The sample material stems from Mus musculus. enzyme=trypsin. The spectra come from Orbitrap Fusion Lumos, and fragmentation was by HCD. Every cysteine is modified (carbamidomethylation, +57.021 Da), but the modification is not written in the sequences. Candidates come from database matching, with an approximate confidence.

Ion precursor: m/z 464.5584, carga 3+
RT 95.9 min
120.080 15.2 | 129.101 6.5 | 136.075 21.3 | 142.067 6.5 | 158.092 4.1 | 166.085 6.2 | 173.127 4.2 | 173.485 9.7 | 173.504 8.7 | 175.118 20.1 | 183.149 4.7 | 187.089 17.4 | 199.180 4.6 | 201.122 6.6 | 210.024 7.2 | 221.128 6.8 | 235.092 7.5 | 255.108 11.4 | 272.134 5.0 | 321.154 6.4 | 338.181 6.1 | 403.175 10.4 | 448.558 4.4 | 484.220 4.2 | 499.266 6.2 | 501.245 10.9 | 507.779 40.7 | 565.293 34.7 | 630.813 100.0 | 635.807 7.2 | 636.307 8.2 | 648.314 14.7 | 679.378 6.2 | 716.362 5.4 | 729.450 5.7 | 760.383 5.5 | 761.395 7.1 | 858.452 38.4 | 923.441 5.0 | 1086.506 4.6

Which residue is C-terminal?
That is arginine (R).

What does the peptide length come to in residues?
10 amino acid residues.

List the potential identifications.
MMDRPIFYYR
Est. probability: 99%

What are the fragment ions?
imm. F 120.08
imm. Y 136.08
y1-NH3 158.09
y1 175.12
a2 235.09
internal DR 272.13
y2-NH3 321.15
y2 338.18
internal MDR 403.18
y3-NH3 484.22
y7-NH3 2+ 499.27
y3 501.25
y7 2+ 507.78
y8 2+ 565.29
y9 2+ 630.81
y4 648.31
y5 761.40
y6 858.45

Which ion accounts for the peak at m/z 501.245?
m/z 501.245 represents y3, namely the last 3 residues (YYR), charge 1+.

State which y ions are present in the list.
y1, y2, y3, y4, y5, y6, y7, y8 and y9.

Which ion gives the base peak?
m/z 630.813 is identified as y9 2+, representing the last 9 residues (MDRPIFYYR), charge 2+.